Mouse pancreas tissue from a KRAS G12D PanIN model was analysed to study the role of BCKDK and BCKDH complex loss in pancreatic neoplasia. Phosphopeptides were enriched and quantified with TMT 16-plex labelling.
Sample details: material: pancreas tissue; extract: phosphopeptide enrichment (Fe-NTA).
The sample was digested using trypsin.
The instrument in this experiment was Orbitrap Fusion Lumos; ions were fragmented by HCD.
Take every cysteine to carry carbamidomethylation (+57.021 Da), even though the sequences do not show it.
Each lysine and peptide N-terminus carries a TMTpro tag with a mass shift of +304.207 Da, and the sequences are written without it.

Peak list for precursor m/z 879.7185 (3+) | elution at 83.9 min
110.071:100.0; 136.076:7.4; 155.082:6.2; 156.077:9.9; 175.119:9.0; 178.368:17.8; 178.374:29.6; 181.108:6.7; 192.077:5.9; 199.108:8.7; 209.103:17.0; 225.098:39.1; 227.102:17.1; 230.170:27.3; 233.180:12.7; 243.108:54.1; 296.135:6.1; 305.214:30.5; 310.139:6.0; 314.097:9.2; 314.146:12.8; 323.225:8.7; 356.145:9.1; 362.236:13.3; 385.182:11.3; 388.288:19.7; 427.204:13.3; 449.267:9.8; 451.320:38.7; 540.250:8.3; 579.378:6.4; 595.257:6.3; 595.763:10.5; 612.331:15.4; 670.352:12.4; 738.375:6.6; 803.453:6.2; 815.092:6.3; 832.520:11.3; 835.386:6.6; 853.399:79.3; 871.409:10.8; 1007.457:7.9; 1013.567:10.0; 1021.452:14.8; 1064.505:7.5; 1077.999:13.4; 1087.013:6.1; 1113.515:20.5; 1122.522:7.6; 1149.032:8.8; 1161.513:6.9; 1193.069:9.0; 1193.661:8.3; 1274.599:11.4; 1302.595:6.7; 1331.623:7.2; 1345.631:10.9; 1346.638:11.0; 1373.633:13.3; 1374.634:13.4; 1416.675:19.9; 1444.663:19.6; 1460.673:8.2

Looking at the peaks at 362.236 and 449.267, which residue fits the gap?
The gap amounts to 87.031; the matching residue is serine (S) at residue mass 87.032.

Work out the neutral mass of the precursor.
Taking the proton mass 1.00728 off the m/z and then multiplying by 3 gives 2636.134 Da.

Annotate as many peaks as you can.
[(243.108, "y2"), (314.146, "y3"), (385.182, "y4"), (1331.623, "y11"), (1460.673, "y12"), (362.236, "b1"), (449.267, "b2"), (612.331, "b3"), (225.098, "y2-H2O"), (296.135, "y3-H2O"), (738.375, "b5-H3PO4"), (853.399, "b6-H3PO4"), (1021.452, "b15-H3PO4^2"), (1077.999, "b16-H3PO4^2"), (1113.515, "b17-H3PO4^2"), (1149.032, "b18-H3PO4^2"), (181.108, "internal AH-CO"), (199.108, "internal PE-CO"), (209.103, "internal AH"), (227.102, "internal PE"), (356.145, "internal PEE"), (110.071, "imm H"), (136.076, "imm Y"), (305.214, "cleaved tag")]

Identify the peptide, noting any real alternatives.
GSYGS[+79.9663]DPEEEEYRQQLAAHS (99%)

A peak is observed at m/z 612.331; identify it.
Ion b3 is the peak at m/z 612.331: the first 3 residues (GSY), charge 1+.

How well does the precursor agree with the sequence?
Compared with the calculated m/z (879.7190), the error amounts to -0.6 ppm.

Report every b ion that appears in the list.
b1, b2 and b3.